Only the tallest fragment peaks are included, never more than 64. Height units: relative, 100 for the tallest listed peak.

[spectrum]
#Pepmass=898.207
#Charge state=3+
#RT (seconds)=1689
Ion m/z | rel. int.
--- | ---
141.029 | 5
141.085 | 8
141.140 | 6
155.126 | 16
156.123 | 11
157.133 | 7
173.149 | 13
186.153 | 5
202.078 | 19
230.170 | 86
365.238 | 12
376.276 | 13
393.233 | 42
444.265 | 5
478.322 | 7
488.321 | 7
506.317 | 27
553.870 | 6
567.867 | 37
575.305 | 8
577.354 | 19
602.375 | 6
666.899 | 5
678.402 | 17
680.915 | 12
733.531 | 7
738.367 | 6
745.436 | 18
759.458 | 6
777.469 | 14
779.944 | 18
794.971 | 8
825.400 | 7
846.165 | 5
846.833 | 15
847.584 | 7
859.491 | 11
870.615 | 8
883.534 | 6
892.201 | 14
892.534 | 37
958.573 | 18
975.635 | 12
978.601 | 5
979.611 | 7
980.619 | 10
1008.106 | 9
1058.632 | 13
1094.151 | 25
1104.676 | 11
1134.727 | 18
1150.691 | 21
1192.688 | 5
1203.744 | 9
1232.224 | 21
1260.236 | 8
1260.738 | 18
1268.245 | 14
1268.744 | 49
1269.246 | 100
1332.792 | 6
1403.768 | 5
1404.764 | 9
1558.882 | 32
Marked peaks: 230.170: cleaved tag; 365.238: a1; 376.276: y1; 393.233: b1; 478.322: a2; 488.321: y4 2+; 506.317: b2; 567.867: b6 2+; 577.354: b3; 602.375: y6 2+; 666.899: y7 2+; 678.402: b4; 680.915: b8 2+; 733.531: y2; 745.436: b9 2+; 759.458: b5-H2O; 777.469: b5; 779.944: y9 2+; 794.971: b10 2+; 859.491: b11 2+; 892.201: parent-H2O 3+; 892.534: parent-NH3 3+; 958.573: y10 2+; 975.635: y4; 1008.106: y11 2+; 1058.632: y12 2+; 1094.151: y13 2+; 1104.676: y5; 1134.727: b6; 1150.691: y14 2+; 1203.744: y6; 1332.792: y7; 1558.882: y9
Best match: (tmt)-YIATVK(tmt)PEEVEQNK(tmt)K(tmt) (confidence 0.99)
Modifications: a TMT 6/10/11-plex tag on the N-terminus, a TMT 6/10/11-plex tag on K6, a TMT 6/10/11-plex tag on K14 and a TMT 6/10/11-plex tag on K15
Formula: C111[13C]16H210N24[15N]4O34
Calculated monoisotopic mass: 2691.5982 Da
Bonds covered: 12 of 14
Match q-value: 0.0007
Residues whose order the peaks leave open: P7-E8, Q12-N13

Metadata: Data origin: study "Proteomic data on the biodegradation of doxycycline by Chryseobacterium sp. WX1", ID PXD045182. Sample species: Chryseobacterium sp. P567. Sample details: strain: WX1; material: cells; time: 24 h; medium: doxycycline degradation medium. The peptides result from digestion with trypsin. Mass spectrometer: Orbitrap Exploris 480. Fragmentation method: HCD.